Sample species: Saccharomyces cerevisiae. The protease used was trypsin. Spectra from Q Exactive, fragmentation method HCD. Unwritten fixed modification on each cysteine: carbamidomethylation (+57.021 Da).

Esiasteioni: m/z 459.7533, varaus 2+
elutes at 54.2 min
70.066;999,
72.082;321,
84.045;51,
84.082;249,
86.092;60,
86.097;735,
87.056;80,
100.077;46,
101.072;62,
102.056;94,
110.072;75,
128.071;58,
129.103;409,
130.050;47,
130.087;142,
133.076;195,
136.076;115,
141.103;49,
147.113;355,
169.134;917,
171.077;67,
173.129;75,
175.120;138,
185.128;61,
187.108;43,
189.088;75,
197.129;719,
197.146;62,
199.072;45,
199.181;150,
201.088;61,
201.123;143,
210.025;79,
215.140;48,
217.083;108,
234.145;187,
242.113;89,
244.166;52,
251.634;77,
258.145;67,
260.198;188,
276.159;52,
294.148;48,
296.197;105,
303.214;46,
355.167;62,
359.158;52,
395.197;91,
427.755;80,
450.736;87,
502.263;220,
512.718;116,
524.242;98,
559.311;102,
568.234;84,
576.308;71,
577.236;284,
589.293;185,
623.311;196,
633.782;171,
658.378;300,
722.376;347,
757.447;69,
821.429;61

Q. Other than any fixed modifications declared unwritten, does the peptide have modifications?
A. Modified: yes (oxidation on M7).

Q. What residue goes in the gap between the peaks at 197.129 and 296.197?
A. Measured gap 99.068 versus residue mass 99.068: a match to valine (V).

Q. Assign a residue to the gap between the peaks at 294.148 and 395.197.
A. Observed difference: 101.049. Matching residue: threonine (T). Residue mass: 101.048.

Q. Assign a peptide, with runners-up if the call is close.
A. PVVVETM(+15.99)K
Assignment confidence: 0.99

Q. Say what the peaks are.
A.
- immonium P, 70.066
- immonium V, 72.082
- immonium E-H2O, 84.045
- immonium K-NH3, 84.082
- immonium E, 102.056
- y1-H2O, 129.103
- y1-NH3, 130.087
- y1, 147.113
- a2, 169.134
- b2, 197.129
- y2, 294.148
- b3, 296.197
- y3, 395.197
- precursor-CH4SO++, 427.755
- y4, 524.242
- y5-CH4SO, 559.311
- y5, 623.311
- y6-CH4SO, 658.378
- y6, 722.376
- y7-CH4SO, 757.447

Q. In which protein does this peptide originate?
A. Cell division control protein 73 (CDC73, Q06697), residues 162 to 169.

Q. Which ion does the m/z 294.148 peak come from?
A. That peak, m/z 294.148, is y2: the last 2 residues (MK), charge 1+.

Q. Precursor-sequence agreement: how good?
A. By calculation the m/z is 459.7519, which means an error of +3.1 ppm.